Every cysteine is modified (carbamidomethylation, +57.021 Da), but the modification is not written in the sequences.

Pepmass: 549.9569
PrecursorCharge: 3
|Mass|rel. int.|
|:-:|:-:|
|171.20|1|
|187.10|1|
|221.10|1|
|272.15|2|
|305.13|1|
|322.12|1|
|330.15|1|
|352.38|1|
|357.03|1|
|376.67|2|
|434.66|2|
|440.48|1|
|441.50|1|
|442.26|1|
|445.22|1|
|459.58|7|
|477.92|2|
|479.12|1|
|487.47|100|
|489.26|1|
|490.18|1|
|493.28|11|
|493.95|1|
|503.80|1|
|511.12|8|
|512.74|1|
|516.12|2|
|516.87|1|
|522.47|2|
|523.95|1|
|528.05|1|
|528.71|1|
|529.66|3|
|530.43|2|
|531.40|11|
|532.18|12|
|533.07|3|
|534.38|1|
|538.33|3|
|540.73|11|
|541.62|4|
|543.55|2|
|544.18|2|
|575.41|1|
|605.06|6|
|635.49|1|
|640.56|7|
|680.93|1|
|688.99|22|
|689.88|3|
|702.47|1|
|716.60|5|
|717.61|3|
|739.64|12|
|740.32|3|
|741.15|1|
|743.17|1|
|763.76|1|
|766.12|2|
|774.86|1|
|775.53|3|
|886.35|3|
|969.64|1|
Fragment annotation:
m/z 272.15: b3
m/z 487.47: y13-18^3+
m/z 493.28: y13^3+
m/z 516.12: y4
m/z 532.18: y9-18^2+ or y9-17^2+
m/z 540.73: y9^2+
m/z 605.06: y10^2+
m/z 640.56: y11^2+
m/z 688.99: y12^2+
m/z 739.64: y13^2+
First choice: VATPAQAQEVHNNLR - 0.99
Theoretical neutral mass: 1646.8489 Da
Error: +0.0 ppm
Backbone bonds with an ion: 6 of 14
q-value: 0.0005
Taxon: Ceratopteris richardii
Observed mass: 1646.849 Da

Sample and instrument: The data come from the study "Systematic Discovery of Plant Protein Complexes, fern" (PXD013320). The origin of the sample is Ceratopteris richardii. Experimental condition: run type: fraction series; material: frond extract; extract: native extract, size exclusion chromatography. Proteins were proteolysed with trypsin. Spectra from Orbitrap Fusion. Fragment m/z values are accurate only to about 0.5.